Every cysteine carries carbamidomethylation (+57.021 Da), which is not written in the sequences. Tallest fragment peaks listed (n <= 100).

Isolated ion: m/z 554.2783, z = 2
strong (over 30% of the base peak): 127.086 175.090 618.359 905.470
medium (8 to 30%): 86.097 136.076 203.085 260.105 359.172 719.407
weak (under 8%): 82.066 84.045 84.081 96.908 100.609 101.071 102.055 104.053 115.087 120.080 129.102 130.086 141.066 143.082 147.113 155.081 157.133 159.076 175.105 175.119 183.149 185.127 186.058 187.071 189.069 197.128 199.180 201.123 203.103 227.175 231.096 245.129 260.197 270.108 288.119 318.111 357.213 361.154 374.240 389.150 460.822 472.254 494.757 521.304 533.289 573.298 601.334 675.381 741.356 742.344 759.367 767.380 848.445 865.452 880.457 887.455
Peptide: AMGETPFNLK - 0.99
Mods: none; Molecular formula: C49H78N12O15S; Bonds covered: 8 of 9; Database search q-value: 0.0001
Assigned peaks: 147.11 y1 +K | 260.20 y2 +L | 374.24 y3 +N | 521.30 y4 +F | 618.36 y5 +P | 719.41 y6 +T | 848.45 y7 +E | 905.47 y8 +G | 203.09 b2 +AM | 260.11 b3 +G | 389.15 b4 +E | 129.10 y1-H2O | 130.09 y1-NH3 | 357.21 y3-NH3 | 601.33 y5-NH3 | 887.46 y8-H2O | 175.09 a2 | 361.15 a4 | 159.08 GE-CO internal | 187.07 GE internal | 189.07 MG internal | 203.10 ET-CO internal | 231.10 ET internal | 245.13 PF internal | 270.11 GET-H2O internal | 288.12 GET internal | 318.11 MGE internal | 359.17 PFN internal | 472.25 PFNL internal | 84.05 immonium E-H2O | 84.08 immonium K-NH3 | 86.10 immonium L/I | 102.06 immonium E | 104.05 immonium M | 120.08 immonium F

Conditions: Sample details: organism: cyanobacterial consortium (Candidatus Phormidium alkaliphilum with heterotrophic bacteria); material: cell pellet; treatment: 13C-bicarbonate (2% 13C); setting: stirred photobioreactor, 16:8 h light:dark. Enzyme used for proteolysis: trypsin. Fragmentation: HCD; instrument: Q Exactive.